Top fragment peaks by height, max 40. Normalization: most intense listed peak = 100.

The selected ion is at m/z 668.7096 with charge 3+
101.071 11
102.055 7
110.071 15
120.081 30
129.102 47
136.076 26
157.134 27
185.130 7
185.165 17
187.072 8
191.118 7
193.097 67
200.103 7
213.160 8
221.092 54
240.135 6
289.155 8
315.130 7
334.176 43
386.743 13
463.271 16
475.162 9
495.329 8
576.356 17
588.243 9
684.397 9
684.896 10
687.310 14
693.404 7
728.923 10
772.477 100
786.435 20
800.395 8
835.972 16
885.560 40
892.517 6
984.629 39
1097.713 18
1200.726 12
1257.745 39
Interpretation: GYLVDAQGCIVLPVIGKMK (99%)
Mods: none | Molecular formula: C91H154N22O24S2 | Theoretical neutral mass: 2003.0948 Da | Share of listed intensity explained: 81% | Bonds covered: 13 of 18 | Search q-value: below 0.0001 | Protein's organism: Akkermansia muciniphila
Assignments: {"y4": 463.271, "y5 +I": 576.356, "y7 +PV": 772.477, "y7++": 386.743, "y8 +L": 885.560, "y9 +V": 984.629, "y10 +I": 1097.713, "y11 +C": 1200.726, "y12 +G": 1257.745, "y13++ +Q": 693.404, "y14++ +A": 728.923, "y15++ +D": 786.435, "y16++ +V": 835.972, "y17++ +L": 892.517, "b2 +GY": 221.092, "b3 +L": 334.176, "y1-H2O": 129.102, "y13-NH3++": 684.896, "a2": 193.097, "internal LV-CO": 185.165, "internal DA": 187.072, "internal AQ": 200.103, "internal LV": 213.160, "internal DAQ": 315.130, "internal PVIGK": 495.329, "Q immonium": 101.071, "Y immonium": 136.076}

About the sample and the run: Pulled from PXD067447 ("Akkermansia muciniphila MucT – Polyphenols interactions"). Organism: Akkermansia muciniphila ATCC BAA-835. Sample details: strain: MucT (ATCC BAA-835); material: cells; medium: basal medium; treatment: vehicle control; time: 21 h. The proteins had been digested by trypsin. The fragmentation method was HCD, and the measurements were made on Orbitrap Exploris 480.